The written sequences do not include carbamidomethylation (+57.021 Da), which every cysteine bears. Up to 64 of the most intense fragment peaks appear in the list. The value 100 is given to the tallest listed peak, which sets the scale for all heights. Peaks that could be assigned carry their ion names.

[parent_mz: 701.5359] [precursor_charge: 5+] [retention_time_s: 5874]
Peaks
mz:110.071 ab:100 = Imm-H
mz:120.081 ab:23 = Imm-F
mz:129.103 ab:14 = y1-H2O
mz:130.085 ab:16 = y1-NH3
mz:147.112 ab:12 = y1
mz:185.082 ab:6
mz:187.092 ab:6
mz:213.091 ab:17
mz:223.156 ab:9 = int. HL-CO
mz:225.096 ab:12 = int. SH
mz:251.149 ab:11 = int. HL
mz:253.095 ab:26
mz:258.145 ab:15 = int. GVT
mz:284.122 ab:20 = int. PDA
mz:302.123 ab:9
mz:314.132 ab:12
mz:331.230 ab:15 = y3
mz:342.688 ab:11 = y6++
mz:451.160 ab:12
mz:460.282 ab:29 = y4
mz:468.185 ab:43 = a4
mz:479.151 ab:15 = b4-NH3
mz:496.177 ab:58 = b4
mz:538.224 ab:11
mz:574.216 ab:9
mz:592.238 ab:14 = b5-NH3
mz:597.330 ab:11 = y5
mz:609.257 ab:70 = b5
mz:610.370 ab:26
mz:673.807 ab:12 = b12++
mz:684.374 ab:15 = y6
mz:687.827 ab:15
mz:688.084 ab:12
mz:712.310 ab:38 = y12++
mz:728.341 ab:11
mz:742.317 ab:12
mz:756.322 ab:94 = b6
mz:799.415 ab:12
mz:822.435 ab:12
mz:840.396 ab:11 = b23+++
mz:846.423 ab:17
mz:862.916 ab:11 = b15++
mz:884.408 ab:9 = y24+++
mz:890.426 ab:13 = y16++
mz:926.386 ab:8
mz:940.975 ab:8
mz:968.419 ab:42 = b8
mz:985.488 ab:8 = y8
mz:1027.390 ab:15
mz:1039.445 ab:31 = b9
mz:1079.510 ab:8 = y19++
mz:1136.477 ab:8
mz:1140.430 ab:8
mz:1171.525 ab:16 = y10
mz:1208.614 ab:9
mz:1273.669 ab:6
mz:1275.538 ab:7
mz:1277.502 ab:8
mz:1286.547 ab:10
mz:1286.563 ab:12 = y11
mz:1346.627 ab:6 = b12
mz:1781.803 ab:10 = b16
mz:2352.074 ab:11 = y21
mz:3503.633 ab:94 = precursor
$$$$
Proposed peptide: DENHLFPDAIGHHIQGVTVHDGEWDSHEAIK
Assignment confidence: high
Other candidates: -
Modified residues: none | Formula: C154H223N45O50 | Monoisotopic mass: 3502.6290 Da | Protein's organism: Arabidopsis thaliana

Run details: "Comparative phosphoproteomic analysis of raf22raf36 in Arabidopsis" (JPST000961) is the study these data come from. Organism of origin: Arabidopsis thaliana. The study examines how the Raf-like kinases Raf36 and Raf22, which act downstream of SnRK2 kinases, shape abscisic acid (ABA) signalling in Arabidopsis. Phosphoproteomes of wild-type and raf22raf36-1 double mutant plants were compared to find proteins phosphorylated downstream of these kinases. The peptides come from proteins digested with trypsin. The spectra were recorded on TripleTOF 5600.